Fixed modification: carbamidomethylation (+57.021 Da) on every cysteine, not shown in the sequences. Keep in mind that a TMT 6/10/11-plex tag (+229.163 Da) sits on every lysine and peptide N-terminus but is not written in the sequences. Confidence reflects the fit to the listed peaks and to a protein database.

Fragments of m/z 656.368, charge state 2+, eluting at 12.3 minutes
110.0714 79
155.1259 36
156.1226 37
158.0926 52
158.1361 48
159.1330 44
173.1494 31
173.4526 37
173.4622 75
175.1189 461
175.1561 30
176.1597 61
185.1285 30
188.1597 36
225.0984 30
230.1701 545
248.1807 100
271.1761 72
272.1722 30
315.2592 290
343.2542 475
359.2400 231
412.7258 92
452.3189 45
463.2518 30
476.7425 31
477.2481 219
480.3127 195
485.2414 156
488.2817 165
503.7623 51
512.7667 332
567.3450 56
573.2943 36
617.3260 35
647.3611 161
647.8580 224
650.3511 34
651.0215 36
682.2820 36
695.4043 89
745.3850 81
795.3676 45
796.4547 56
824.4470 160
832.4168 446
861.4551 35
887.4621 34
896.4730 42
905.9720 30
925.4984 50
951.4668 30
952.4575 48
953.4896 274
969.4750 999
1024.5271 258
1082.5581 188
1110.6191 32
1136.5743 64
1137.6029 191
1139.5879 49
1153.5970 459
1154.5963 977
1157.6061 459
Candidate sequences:
1. IHSQEEALR (very likely, 90%)
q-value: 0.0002; Protein: Pyridoxal kinase (PDXK, O00764); Location: 162-170; Organism: Homo sapiens; Observed mass: 1310.721 Da; Order not shown by the fragments: none
Fragment assignments:
110.0714 → imm H
158.0926 → y1-NH3
175.1189 → y1
185.1285 → int(AL)
225.0984 → int(HS)
230.1701 → tag ion
271.1761 → y2-NH3
315.2592 → a1
343.2542 → b1
359.2400 → y3
412.7258 → b5 2+
452.3189 → a2
477.2481 → b6 2+
480.3127 → b2
485.2414 → y8 2+
488.2817 → y4
503.7623 → b7-H2O 2+
512.7667 → b7 2+
567.3450 → b3
617.3260 → y5
647.3611 → precursor-H2O 2+
647.8580 → precursor-NH3 2+
695.4043 → b4
745.3850 → y6
796.4547 → a5
824.4470 → b5
832.4168 → y7
925.4984 → a6
951.4668 → y8-H2O
952.4575 → y8-NH3
953.4896 → b6
969.4750 → y8
1024.5271 → b7
1137.6029 → b8

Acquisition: Species: Homo sapiens. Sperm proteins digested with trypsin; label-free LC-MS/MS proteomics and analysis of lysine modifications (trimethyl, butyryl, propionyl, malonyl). The proteins were cleaved with trypsin. The instrument was Orbitrap Fusion, and the fragmentation method was HCD.